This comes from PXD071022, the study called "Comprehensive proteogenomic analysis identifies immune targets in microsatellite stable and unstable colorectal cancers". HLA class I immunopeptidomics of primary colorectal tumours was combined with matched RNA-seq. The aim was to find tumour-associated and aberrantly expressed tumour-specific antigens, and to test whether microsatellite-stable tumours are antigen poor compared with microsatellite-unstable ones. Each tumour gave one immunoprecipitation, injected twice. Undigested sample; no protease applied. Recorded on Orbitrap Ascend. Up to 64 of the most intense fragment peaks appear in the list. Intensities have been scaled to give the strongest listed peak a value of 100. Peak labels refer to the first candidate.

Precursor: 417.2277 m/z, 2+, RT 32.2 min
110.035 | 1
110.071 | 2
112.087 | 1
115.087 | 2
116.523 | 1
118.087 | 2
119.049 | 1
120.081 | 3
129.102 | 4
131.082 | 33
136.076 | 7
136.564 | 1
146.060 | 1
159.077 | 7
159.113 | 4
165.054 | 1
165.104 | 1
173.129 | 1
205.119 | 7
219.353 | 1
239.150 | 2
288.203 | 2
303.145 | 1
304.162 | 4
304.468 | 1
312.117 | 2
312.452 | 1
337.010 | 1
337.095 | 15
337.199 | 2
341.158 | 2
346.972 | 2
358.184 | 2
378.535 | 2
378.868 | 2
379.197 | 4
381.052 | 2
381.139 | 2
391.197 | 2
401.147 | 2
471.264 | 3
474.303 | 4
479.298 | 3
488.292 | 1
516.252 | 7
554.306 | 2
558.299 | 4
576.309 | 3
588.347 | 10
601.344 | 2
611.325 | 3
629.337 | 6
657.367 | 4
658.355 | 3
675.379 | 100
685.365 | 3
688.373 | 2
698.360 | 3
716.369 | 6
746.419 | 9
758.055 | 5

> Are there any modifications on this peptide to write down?
No, none.

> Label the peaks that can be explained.
- y1 +V, 118.087
- y2 +S, 205.119
- y4 +RL, 474.303
- y5 +N, 588.347
- y6 +S, 675.379
- y7 +A, 746.419
- b2 +SA, 159.077
- b5 +SNR, 516.252
- b6 +L, 629.337
- b7 +S, 716.369
- y6-H2O, 657.367
- y6-NH3, 658.355
- b6-H2O, 611.325
- b7-H2O, 698.360
- a2, 131.082
- a6, 601.344
- a7, 688.373
- internal SNR, 358.184
- internal SNRL, 471.264
- imm R-NH3, 112.087

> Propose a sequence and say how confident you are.
* SASNRLSV 99%